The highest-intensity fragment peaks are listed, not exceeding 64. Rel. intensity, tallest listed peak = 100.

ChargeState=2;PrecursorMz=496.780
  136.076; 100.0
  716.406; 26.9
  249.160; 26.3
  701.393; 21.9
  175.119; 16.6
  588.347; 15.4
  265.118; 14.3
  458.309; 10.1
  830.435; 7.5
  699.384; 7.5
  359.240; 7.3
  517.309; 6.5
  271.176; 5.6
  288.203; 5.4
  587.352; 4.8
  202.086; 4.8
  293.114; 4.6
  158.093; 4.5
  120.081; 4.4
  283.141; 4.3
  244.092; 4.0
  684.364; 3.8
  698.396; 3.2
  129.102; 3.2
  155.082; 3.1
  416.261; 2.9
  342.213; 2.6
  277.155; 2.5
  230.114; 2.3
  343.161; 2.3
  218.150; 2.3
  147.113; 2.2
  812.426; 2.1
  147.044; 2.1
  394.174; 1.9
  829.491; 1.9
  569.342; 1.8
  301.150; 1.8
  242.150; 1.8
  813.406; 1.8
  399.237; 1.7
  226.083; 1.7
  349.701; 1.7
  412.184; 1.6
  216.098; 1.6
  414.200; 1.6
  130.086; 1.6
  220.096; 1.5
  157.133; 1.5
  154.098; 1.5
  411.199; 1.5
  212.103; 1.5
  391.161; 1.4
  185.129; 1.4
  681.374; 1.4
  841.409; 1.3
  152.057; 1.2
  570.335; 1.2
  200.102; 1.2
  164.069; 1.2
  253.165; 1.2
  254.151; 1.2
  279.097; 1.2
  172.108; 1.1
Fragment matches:
175.119 y1+
288.203 y2+
416.261 y3+
517.309 y4+
588.347 y5+
716.406 y6+
829.491 y7+
277.155 b2+
158.093 y1-NH3+
271.176 y2-NH3+
399.237 y3-NH3+
570.335 y5-H2O+
698.396 y6-H2O+
699.384 y6-NH3+
349.701 y6-H2O++
249.160 a2+
172.108 internal QA-CO
200.102 internal QA
212.103 internal TQ-H2O
230.114 internal TQ
242.150 internal IQ
283.141 internal QAT-H2O
301.150 internal QAT
136.076 Imm-Y
Leading candidate: YIQATQLR, 0.99
Chemical formula: C44H73N13O13
Share of listed intensity explained: 64%
Cleavages seen: 7 of 7
From protein: Hemagluttinin family protein (PROFUN_03654, A0A2P6NSI4)
Protein positions: 152-159
Measured neutral mass: 991.545 Da
Likely co-fragmented peptide: YENEVALR (2+), giving b2+ 293.114, y3+ 359.240, y4+ 458.309, y5+ 587.352, y6+ 701.393, y7+ 830.435

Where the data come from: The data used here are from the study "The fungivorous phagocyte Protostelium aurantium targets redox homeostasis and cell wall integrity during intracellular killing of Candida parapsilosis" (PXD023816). The study's record names Lodderomyces parapsilosis and Planoprotostelium fungivorum. The sample: material: amoeba trophozoite cytoplasmic granules; medium: 2 mM phosphate buffer with Candida parapsilosis as food; extract: 2% acetic acid extract of membrane pellet, 10 kDa concentrated. Protease used: trypsin. The instrument was Q Exactive HF.